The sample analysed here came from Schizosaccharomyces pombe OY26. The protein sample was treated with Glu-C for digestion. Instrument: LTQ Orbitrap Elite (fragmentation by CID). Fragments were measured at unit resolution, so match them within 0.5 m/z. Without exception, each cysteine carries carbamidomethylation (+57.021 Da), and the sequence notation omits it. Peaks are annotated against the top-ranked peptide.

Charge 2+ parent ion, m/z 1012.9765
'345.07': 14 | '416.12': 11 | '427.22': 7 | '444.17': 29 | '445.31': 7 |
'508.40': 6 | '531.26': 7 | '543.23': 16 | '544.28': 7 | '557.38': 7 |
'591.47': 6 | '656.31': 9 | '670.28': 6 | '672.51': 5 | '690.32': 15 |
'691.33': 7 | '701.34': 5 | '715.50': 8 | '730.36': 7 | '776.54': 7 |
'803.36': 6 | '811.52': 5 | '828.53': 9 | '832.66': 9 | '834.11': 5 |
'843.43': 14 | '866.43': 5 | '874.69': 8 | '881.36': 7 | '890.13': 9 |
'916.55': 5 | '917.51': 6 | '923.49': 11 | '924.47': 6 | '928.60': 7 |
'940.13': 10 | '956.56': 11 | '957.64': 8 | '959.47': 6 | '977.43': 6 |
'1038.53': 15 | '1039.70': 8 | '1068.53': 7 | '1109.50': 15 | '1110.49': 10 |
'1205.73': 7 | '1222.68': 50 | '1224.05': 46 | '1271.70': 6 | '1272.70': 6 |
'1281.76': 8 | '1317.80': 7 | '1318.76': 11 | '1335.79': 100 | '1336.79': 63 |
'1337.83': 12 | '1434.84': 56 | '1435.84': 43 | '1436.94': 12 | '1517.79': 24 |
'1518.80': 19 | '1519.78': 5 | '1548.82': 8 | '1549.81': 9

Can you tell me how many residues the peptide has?
18 residues in total.

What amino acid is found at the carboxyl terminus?
E, glutamate.

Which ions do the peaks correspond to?
y5 591.47, y6 690.32, y7 803.36, y8 916.55, y14 1517.79, b4 508.40, b7 776.54, b8 923.49, b9 1038.53, b10 1109.50, b11 1222.68, b12 1335.79, b13 1434.84, b14 1548.82, b15^2 832.66, b16^2 890.13, b11-NH3 1205.73, b12-H2O 1317.80, b12-NH3 1318.76, y6 13C 691.33, b8 13C 924.47, b9 13C 1039.70, b10 13C 1110.49, b12 13C 1336.79, b13 13C 1435.84, y14 13C 1518.80, b14 13C 1549.81

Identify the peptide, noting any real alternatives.
YSEKPGNFDALIVNDDVE (99%)

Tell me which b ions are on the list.
b4, b7, b8, b9, b10, b11, b12, b13, b14, b15 and b16.

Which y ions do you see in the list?
y5, y6, y7, y8 and y14.

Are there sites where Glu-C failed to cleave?
Yes: after E3 (1 in all).

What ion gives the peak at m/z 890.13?
For m/z 890.13, the assignment is b16^2: the first 16 residues (YSEKPGNFDALIVNDD), charge 2+.